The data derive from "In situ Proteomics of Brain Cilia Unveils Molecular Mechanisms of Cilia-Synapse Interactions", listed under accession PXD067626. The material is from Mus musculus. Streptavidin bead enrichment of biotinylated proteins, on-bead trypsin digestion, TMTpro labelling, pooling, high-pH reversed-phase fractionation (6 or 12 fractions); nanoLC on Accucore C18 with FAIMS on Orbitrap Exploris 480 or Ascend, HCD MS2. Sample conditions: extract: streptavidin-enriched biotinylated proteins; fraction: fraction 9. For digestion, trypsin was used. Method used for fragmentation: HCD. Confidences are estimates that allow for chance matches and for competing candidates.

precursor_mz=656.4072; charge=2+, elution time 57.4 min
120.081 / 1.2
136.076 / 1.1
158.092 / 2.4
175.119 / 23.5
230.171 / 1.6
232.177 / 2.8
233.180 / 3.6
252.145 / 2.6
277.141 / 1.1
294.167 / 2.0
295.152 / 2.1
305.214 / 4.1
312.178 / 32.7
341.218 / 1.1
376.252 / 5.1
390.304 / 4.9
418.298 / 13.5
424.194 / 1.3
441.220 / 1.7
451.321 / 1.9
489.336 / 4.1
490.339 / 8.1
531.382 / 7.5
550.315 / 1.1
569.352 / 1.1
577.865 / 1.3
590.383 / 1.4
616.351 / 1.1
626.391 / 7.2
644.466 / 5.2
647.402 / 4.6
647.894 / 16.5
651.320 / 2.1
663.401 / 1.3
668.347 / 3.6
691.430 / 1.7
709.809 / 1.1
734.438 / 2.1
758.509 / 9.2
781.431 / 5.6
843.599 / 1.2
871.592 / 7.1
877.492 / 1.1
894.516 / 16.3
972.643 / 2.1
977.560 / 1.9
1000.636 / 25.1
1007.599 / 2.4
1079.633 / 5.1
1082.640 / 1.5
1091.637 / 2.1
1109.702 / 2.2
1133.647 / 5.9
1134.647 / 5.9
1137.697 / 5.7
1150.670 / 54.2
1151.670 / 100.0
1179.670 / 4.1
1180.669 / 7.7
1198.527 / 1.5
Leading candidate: (+304.21)-ILLNIEHR (near certain)
Mods: a TMTpro tag on the N-terminus; Monoisotopic mass: 1310.7995 Da; Intensity explained: 46%; Protein match: Serine/threonine-protein kinase mTOR (Mtor, Q9JLN9); Position in protein: 2259-2266
Ions assigned: 175.119 [y1], 312.178 [y2], 441.220 [y3], 668.347 [y5], 781.431 [y6], 894.516 [y7], 418.298 [b1], 531.382 [b2], 644.466 [b3], 758.509 [b4], 871.592 [b5], 1000.636 [b6], 1137.697 [b7], 569.352 [b7++], 158.092 [y1-NH3], 294.167 [y2-H2O], 295.152 [y2-NH3], 424.194 [y3-NH3], 651.320 [y5-NH3], 877.492 [y7-NH3], 390.304 [a1], 843.599 [a5], 972.643 [a6], 1109.702 [a7], 647.402 [precursor-H2O++], 647.894 [precursor-NH3++], 341.218 [internal-LLN], 305.214 [tag ion]